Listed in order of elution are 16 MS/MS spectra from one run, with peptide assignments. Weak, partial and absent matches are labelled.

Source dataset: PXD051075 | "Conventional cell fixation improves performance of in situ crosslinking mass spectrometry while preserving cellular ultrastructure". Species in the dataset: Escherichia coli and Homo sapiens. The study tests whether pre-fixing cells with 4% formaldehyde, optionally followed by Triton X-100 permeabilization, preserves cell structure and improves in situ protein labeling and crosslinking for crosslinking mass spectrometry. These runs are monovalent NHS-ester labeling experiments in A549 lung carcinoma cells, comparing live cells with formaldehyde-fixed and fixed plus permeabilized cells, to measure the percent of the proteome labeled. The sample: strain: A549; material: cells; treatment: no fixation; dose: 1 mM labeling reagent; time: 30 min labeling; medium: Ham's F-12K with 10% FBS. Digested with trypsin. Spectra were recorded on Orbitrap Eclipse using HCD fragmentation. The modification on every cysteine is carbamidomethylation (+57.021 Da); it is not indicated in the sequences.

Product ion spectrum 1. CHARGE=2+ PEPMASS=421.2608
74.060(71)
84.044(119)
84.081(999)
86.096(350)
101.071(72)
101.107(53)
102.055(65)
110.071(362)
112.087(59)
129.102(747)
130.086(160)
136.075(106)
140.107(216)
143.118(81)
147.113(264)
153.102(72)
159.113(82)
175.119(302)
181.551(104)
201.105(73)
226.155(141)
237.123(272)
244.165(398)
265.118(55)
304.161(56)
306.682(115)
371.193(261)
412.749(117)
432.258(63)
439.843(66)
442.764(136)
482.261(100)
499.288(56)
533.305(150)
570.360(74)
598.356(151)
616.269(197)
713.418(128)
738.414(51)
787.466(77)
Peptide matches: {"KGEK(prop)VPK": "80%", "K(prop)GEKVPK": "10%", "another sequence or form": "10%"}
Localization is not certain.
Peaks accounted for (top candidate):
147.113,y1
244.165,y2
713.418,y6
499.288,b4
598.356,b5
129.102,y1-H2O
130.086,y1-NH3
226.155,y2-H2O
482.261,b4-NH3
101.107,a1
570.360,a5
412.749,parent-NH3++
371.193,GEK(prop) internal
84.044,imm. E-H2O
84.081,imm. K-NH3
102.055,imm. E

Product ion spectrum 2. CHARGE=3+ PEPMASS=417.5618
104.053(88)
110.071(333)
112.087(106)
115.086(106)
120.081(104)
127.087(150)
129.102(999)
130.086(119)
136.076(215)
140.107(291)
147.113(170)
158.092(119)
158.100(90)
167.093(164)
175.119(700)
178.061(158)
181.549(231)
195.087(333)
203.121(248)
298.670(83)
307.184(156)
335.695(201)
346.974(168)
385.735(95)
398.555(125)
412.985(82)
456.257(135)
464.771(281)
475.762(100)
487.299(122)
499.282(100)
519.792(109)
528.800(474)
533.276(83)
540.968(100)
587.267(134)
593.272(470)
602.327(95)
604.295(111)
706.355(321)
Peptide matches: {"GHQGLRDQK(prop)R": "90%"}
Peaks accounted for:
175.119,y1
487.299,y3
602.327,y4
464.771,y7++
528.800,y8++
398.555,y9+++
195.087,b2
158.092,y1-NH3
456.257,y7-NH3++
519.792,y8-H2O++
167.093,a2
110.071,imm. H
112.087,imm. R-NH3

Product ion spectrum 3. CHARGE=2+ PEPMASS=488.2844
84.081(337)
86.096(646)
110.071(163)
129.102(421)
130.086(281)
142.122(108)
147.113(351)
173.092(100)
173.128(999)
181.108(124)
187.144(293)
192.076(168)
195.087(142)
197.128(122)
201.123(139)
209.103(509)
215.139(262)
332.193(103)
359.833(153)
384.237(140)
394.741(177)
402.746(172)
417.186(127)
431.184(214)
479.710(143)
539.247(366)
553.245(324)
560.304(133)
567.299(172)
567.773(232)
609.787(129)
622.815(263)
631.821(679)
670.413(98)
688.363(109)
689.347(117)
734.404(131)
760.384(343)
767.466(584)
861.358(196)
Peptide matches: {"AHPPELK(prop)K": "35%", "another sequence or form": "65%"}
Peaks accounted for:
147.113,y1
670.413,y5
767.466,y6
384.237,y6++
209.103,b2
129.102,y1-H2O
130.086,y1-NH3
181.108,a2
84.081,imm. K-NH3
86.096,imm. L/I
110.071,imm. H

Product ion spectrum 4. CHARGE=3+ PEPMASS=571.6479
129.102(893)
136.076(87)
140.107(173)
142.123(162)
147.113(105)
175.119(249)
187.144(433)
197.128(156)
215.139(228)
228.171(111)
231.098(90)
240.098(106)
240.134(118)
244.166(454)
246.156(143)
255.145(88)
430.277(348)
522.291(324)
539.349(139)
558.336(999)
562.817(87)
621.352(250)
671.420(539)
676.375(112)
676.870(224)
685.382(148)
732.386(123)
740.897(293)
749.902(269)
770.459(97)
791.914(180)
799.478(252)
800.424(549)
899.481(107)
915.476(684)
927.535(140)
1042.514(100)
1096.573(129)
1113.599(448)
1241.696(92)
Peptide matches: {"LTEQKGEQQIQK(prop)AR": "90%"}
Peaks accounted for:
175.119,y1
246.156,y2
430.277,y3
558.336,y4
671.420,y5
799.478,y6
927.535,y7
1113.599,y9
1241.696,y10
621.352,y10++
685.382,y11++
749.902,y12++
800.424,y13++
215.139,b2
1042.514,b9
1096.573,y9-NH3
676.375,y11-H2O++
676.870,y11-NH3++
740.897,y12-H2O++
791.914,y13-NH3++
197.128,b2-H2O
187.144,a2
231.098,TE internal

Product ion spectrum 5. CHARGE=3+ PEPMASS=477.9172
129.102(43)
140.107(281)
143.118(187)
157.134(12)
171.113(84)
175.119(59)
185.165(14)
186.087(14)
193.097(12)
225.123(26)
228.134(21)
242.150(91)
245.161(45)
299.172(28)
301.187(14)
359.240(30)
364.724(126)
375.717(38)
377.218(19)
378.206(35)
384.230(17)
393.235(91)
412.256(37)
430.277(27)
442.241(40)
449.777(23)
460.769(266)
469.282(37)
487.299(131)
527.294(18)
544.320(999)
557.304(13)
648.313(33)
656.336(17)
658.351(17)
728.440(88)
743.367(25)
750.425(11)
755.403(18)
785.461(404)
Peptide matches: {"RGLDVN(deam)KCEIAR": "75%", "another sequence or form": "25%"}
Peaks accounted for:
175.119,y1
359.240,y3
648.313,y5
442.241,b4
656.336,b6

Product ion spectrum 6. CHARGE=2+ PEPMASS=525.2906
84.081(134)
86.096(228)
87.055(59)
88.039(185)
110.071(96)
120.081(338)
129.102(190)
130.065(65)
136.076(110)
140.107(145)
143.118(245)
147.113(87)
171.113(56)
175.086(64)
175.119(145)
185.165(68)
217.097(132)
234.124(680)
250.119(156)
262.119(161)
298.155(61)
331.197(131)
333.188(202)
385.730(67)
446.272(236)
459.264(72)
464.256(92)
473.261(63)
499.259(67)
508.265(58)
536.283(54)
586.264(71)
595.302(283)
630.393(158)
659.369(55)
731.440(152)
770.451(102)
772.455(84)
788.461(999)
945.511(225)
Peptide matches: {"NFGTK(prop)ISAR": "90%"}
Peaks accounted for:
175.119,y1
333.188,y3
446.272,y4
630.393,y5
731.440,y6
788.461,y7
262.119,b2
770.451,y7-H2O
385.730,y7-H2O++
459.264,y8-H2O++
87.055,a1
234.124,a2
86.096,imm. L/I
120.081,imm. F

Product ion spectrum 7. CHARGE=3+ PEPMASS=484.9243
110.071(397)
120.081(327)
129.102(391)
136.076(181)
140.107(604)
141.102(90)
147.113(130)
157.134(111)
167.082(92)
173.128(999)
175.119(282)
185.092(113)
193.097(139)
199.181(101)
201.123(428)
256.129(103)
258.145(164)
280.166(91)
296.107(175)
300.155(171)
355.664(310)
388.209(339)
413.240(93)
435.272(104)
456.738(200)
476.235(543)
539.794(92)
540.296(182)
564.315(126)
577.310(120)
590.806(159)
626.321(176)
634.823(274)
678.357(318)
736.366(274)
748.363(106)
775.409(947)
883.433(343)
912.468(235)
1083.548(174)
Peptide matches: {"K(prop)DLQHPNEFIR": "85%", "another sequence or form": "15%"}
Peaks accounted for:
175.119,y1
435.272,y3
564.315,y4
912.468,y7
456.738,y7++
577.310,y9++
634.823,y10++
300.155,b2
413.240,b3
678.357,b5
775.409,b6
388.209,b6++
157.134,a1
110.071,imm. H
120.081,imm. F

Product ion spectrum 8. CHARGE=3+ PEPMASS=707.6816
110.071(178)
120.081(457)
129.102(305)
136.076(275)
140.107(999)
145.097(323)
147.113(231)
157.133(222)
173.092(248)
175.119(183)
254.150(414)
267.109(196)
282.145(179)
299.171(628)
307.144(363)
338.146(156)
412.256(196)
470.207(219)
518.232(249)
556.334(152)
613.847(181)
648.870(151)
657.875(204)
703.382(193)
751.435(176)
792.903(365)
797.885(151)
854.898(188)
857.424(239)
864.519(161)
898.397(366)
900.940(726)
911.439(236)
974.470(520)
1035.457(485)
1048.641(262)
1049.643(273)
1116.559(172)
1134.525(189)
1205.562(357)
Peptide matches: {"K(prop)NLDSTTVAVHGEEIYCK with an M+1 precursor": "75%", "another sequence or form": "25%"}
Peaks accounted for:
147.113,y1
307.144,y2
470.207,y3
898.397,y7
1035.457,y8
518.232,y8++
1134.525,y9
1205.562,y10
854.898,y15++
911.439,y16++
299.171,b2
412.256,b3
129.102,y1-H2O
282.145,b2-NH3
157.133,a1
110.071,imm. H
136.076,imm. Y

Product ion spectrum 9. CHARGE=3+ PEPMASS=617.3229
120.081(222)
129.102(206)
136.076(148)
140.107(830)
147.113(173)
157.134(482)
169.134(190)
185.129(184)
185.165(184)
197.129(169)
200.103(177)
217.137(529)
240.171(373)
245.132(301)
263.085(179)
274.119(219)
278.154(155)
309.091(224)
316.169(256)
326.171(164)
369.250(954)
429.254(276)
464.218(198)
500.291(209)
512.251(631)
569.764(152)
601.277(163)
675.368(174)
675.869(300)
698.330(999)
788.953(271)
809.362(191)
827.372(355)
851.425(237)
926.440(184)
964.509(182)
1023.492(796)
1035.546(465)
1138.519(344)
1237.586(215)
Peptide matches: {"ALK(prop)MIVDPVEPHGEMK": "90%"}
Peaks accounted for:
147.113,y1
278.154,y2
464.218,y4
601.277,y5
698.330,y6
827.372,y7
926.440,y8
1023.492,y9
512.251,y9++
1138.519,y10
569.764,y10++
1237.586,y11
185.129,b2
369.250,b3
500.291,b4
129.102,y1-H2O
809.362,y7-H2O
157.134,a2
169.134,PV-CO internal
197.129,PV internal
217.137,MI-CO internal
245.132,MI internal
316.169,K(prop)M internal
326.171,PVE internal
429.254,LK(prop)M internal

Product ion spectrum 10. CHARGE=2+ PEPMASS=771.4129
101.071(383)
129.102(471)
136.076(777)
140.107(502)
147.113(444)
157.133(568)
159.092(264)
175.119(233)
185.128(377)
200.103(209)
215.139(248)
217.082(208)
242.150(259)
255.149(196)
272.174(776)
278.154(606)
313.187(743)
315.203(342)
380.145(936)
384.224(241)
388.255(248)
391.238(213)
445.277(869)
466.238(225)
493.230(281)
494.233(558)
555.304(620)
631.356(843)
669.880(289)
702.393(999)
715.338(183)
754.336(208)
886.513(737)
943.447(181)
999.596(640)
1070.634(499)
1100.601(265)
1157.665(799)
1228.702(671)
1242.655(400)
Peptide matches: {"WLSAEIEDVK(prop)PAK": "25%", "ALQASALNAWRGQR": "25%", "another sequence or form": "50%"}
The evidence is split between these peptides.
Peaks accounted for (top candidate):
147.113,y1
315.203,y3
1242.655,y11
129.102,y1-H2O
272.174,a2
159.092,imm. W

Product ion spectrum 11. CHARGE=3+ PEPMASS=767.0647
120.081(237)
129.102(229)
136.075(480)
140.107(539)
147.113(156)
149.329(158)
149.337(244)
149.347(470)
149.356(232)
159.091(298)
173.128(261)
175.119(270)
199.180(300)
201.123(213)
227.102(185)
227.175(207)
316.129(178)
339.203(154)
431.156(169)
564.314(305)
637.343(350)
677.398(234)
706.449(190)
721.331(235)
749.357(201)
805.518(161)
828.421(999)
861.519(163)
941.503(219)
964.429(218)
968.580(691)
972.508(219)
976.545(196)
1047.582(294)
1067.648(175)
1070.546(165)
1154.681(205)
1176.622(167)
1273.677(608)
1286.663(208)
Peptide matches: {"IIAEGAN(deam)GPTTPEADK(prop)IFLER": "40%", "another sequence or form": "60%"}
Peaks accounted for:
175.119,y1
564.314,y4
677.398,y5
339.203,y5++
861.519,y6
976.545,y7
1047.582,y8
1176.622,y9
1273.677,y10
637.343,y10++
227.175,b2
199.180,a2
120.081,imm. F

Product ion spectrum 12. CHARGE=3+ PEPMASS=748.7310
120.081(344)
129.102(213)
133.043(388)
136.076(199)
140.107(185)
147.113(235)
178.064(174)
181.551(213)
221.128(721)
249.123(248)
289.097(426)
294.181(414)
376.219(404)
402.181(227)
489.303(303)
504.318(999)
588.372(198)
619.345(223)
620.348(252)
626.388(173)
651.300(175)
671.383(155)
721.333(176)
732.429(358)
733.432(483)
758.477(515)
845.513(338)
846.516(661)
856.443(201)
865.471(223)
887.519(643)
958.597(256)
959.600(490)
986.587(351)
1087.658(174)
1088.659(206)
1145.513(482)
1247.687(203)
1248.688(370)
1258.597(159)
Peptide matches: {"K(prop)LGGTIDDCELVEGLVLTQK": "40%", "(prop)-KLGGTIDDCELVEGLVLTQK": "15%", "another sequence or form": "45%"}
Localization is not certain.
Peaks accounted for (top candidate):
147.113,y1
376.219,y3
489.303,y4
588.372,y5
758.477,y7
887.519,y8
986.587,y9
626.388,b6
856.443,b8
1145.513,b10
1258.597,b11
129.102,y1-H2O
133.043,imm. C(cam)

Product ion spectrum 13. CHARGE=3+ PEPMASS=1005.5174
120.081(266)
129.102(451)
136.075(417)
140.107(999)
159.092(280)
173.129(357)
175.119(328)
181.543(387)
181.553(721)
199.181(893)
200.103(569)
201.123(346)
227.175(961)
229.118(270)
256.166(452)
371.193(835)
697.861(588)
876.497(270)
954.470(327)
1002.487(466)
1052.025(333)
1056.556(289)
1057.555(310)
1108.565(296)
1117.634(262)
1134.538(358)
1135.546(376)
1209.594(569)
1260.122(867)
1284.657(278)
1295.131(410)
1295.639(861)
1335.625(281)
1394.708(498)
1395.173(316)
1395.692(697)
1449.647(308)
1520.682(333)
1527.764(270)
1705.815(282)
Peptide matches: {"ILAQATSDLVNAIK(prop)ADAEGESDLENSRK": "30%", "another sequence or form": "70%"}
Peaks accounted for:
1134.538,y10
1449.647,y13
1520.682,y14
1295.131,y24++
227.175,b2
129.102,y1-H2O
199.181,a2
371.193,K(prop)AD internal
1135.546,y10 13C
1295.639,y24++ 13C

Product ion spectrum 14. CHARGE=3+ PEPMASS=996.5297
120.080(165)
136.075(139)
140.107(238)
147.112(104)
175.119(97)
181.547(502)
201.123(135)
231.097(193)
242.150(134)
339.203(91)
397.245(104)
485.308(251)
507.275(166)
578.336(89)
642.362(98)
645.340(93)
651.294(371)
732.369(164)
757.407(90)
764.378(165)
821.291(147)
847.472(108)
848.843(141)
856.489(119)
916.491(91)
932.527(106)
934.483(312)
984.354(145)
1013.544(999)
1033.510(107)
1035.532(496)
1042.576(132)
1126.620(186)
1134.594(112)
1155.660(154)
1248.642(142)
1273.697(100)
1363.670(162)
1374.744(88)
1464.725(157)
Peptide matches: {"TELADKVTK(prop)LQVELDNVTGLLSQSDSK": "90%"}
Peaks accounted for:
147.112,y1
651.294,y6
764.378,y7
934.483,y9
1035.532,y10
1134.594,y11
1248.642,y12
1363.670,y13
231.097,b2
757.407,b7
1042.576,b9
1155.660,b10
578.336,b10++
642.362,b11++

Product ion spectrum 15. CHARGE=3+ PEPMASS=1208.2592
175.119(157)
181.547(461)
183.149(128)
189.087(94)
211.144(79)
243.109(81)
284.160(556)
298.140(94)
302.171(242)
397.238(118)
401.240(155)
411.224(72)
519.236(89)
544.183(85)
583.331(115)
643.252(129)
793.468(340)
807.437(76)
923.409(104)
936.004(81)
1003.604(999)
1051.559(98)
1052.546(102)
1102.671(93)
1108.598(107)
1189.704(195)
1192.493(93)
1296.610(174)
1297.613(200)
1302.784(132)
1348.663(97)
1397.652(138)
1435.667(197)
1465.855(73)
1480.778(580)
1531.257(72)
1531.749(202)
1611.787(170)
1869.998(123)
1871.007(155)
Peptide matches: {"STLVCPDCGNVSVTFDPFCYLSVPLPISHK(prop)R with an M+1 precursor": "40%", "another sequence or form": "60%"}
Peaks accounted for:
175.119,y1
583.331,y4
793.468,y6
397.238,y6++
1003.604,y8
1102.671,y9
1189.704,y10
1302.784,y11
1465.855,y12
1869.998,y15
1531.257,y26++
189.087,b2
302.171,b3
401.240,b4
284.160,b3-H2O
183.149,PL-CO internal
211.144,PL internal
544.183,PDCGN internal
643.252,PDCGNV internal
1531.749,y26++ 13C
1871.007,y15 13C

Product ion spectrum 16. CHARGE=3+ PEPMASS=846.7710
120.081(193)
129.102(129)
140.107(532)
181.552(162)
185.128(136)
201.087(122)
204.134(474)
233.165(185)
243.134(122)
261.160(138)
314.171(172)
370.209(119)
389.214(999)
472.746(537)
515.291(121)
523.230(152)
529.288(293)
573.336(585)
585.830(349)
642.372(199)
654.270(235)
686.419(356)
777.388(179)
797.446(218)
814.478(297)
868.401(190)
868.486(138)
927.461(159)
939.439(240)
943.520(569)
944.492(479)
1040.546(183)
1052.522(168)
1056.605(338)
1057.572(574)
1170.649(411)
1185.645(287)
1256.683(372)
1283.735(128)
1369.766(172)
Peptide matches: {"LAK(prop)TQGNVFATDAILATLMSCTR": "30%", "another sequence or form": "70%"}
Peaks accounted for:
523.230,y4
654.270,y5
868.401,y7
939.439,y8
1052.522,y9
185.128,b2
868.486,b8
120.081,imm. F